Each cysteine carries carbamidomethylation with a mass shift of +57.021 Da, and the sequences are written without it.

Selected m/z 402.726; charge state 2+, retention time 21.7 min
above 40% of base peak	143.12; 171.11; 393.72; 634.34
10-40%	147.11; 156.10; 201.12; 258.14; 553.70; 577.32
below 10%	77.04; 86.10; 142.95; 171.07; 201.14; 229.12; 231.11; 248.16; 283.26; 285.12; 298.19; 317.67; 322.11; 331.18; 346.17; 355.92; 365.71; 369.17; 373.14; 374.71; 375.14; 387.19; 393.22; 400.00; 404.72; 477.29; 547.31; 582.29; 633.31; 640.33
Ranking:
  LGSETLGK (moderate)
Precursor neutral mass: 803.437 Da
Peak assignments:
147.11 y1 +K
547.31 y5
634.34 y6 +S
317.67 y6^2
171.11 b2 +LG
258.14 b3 +S
387.19 b4 +E
201.12 y4-NH3^2
369.17 b4-H2O
640.33 b7-H2O
143.12 a2
393.72 p-H2O^2
86.10 Imm-L/I

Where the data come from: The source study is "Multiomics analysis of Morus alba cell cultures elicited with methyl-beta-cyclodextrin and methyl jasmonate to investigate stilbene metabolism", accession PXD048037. The sample was obtained from Morus alba. Experimental condition: material: suspension culture cells; extract: total protein, phenol extraction, tryptic digest; time: 72 h. Digestion was done with trypsin. Run on 6550 iFunnel Q-TOF LC/MS, fragmented with CID.